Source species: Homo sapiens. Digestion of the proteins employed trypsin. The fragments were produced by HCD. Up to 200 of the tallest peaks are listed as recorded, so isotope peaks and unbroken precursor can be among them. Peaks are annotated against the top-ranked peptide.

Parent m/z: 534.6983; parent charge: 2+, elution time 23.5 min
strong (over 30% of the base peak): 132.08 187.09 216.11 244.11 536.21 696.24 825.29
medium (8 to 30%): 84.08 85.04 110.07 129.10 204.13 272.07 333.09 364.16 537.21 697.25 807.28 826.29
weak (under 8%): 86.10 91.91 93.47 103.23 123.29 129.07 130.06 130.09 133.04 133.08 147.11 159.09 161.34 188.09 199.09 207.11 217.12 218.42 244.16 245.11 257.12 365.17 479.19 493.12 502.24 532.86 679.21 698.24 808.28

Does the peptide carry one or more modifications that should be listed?
Yes, it has carbamidomethylation on C4 and carbamidomethylation on C7.

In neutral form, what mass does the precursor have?
The value is 1067.382 Da, the product of (m/z − 1.00728) and 2.

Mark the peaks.
147.11 is y1+ +K; 204.13 is y2+ +G; 364.16 is y3+ +C[+57.0215]; 479.19 is y4+ +D; 696.24 is y6+ +C[+57.0215]G; 825.29 is y7+ +E; 244.11 is b2+ +GW; 129.10 is y1-H2O+; 130.09 is y1-NH3+; 807.28 is y7-H2O+; 216.11 is a2+; 333.09 is internal-C[+57.0215]GD; 493.12 is internal-C[+57.0215]GDC[+57.0215]; 84.08 is imm K-NH3; 133.04 is imm C(cam); 159.09 is imm W; 217.12 is a2+ isotope; 245.11 is b2+ isotope; 365.17 is y3+ isotope; 697.25 is y6+ isotope; 808.28 is y7-H2O+ isotope; 826.29 is y7+ isotope

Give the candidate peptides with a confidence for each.
GWEC[+57.0215]GDC[+57.0215]GK
Confidence: near certain, 99%
Lower-ranked matches: none close